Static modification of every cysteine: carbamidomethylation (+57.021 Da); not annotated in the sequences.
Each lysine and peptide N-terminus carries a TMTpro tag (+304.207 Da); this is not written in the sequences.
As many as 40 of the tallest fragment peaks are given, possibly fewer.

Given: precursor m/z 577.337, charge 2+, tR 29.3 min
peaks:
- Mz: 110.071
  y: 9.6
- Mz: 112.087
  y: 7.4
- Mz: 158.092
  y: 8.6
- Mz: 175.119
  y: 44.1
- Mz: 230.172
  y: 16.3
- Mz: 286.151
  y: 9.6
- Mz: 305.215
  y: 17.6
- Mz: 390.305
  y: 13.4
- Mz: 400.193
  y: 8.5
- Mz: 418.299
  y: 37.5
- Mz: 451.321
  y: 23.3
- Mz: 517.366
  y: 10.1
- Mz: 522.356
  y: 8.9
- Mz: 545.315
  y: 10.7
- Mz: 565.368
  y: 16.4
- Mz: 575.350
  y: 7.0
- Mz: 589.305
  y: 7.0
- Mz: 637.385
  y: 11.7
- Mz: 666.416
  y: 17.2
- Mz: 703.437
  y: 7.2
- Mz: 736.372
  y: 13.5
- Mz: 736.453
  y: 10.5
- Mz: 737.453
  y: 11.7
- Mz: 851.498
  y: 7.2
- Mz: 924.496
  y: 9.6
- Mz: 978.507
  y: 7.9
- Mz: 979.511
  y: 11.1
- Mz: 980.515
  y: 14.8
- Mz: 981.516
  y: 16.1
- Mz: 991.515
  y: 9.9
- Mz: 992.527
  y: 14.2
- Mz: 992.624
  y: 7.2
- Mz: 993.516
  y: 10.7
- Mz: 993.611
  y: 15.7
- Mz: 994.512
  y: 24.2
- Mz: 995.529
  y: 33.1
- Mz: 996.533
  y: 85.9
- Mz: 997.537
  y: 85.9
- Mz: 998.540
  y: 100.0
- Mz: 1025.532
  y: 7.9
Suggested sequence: LFTANQR, 99%
Monoisotopic mass: 1152.6576 Da
Bonds covered: 6 of 6
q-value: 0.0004
Source protein: Centromere-associated protein E (CENPE, Q02224)
Residues: 2155-2161
Measured neutral mass: 1152.659 Da
Residues the ladder does not order: none
Fragment ions:
mz,ion
175.12,y1
589.31,y5
736.37,y6
418.30,b1
565.37,b2
666.42,b3
737.45,b4
851.50,b5
158.09,y1-NH3
286.15,y2-NH3
400.19,y3-NH3
390.31,a1
112.09,R-NH3 immonium
305.22,intact tag

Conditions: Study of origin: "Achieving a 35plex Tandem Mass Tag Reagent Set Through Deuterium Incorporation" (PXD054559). In terms of species, the sample is from Homo sapiens. Peptides were produced with trypsin as the protease. Fragmentation by HCD.